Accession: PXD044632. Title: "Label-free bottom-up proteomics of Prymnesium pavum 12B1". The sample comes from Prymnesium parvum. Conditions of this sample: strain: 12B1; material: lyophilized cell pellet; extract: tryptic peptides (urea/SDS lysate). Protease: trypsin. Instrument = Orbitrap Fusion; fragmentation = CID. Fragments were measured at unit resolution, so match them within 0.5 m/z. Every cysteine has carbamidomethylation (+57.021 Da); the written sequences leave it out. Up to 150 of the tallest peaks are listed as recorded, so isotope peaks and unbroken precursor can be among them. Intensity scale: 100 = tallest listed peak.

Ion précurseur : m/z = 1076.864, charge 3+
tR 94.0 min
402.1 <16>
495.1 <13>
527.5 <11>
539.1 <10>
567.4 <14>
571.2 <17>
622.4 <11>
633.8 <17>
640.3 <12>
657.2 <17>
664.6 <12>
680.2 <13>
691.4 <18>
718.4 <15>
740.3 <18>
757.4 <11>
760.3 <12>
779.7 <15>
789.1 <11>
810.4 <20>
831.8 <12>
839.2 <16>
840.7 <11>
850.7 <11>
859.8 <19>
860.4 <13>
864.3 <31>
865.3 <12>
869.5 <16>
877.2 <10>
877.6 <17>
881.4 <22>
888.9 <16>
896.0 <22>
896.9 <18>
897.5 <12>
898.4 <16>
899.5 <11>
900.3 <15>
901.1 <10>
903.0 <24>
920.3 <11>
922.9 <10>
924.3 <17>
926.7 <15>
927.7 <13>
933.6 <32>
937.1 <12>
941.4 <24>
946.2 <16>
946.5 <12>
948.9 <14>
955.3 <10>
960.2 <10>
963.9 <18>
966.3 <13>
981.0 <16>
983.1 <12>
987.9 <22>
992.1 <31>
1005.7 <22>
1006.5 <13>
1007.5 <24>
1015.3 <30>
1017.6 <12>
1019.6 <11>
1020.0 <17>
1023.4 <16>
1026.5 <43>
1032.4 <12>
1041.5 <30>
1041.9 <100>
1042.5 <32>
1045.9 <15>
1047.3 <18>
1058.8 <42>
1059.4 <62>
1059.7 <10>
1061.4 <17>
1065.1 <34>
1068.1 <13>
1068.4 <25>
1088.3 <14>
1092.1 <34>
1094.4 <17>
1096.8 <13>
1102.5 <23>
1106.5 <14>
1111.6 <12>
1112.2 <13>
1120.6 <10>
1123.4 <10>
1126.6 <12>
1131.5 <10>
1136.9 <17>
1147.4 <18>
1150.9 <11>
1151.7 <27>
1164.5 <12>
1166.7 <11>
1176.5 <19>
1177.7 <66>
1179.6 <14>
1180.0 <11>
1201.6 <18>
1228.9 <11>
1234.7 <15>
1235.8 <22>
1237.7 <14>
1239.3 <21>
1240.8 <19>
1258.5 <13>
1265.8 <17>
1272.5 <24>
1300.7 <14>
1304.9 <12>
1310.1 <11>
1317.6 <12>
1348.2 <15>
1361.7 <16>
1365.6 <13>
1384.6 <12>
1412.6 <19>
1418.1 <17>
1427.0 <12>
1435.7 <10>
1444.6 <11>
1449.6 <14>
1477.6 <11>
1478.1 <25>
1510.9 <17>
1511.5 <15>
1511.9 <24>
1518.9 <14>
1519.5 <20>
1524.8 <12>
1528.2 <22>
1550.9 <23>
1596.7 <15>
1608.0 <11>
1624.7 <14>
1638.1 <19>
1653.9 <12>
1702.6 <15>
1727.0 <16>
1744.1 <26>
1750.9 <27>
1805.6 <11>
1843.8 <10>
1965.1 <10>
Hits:
- TIYHLEVGQPQSSAPTAALSTAQQQMLSDR	0.90
Modified residues: none; Molecular formula: C137H222N40O48S; Monoisotopic mass: 3227.5881 Da; Matched intensity: 15%; Backbone bonds with an ion: 10 of 29; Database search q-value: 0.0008; Protein match: Aminotransferase class I/classII large domain-containing protein (AB1Y20_015184, A0AB34JXQ1); Protein positions: 35-64; Species: Prymnesium parvum; Neutral mass: 3227.570 Da
Assigned peaks:
| m/z | ion |
|---|---|
| 877.6 | y7 |
| 1005.7 | y8 |
| 1177.7 | y10 |
| 859.8 | y16^2+ |
| 757.4 | b6 |
| 1041.9 | b9 |
| 1511.9 | b14 |
| 926.7 | b18^2+ |
| 1965.1 | b19 |
| 983.1 | b19^2+ |
| 1026.5 | b20^2+ |
| 1240.8 | b24^2+ |
| 1304.9 | b25^2+ |
| 1006.5 | y8 isotope |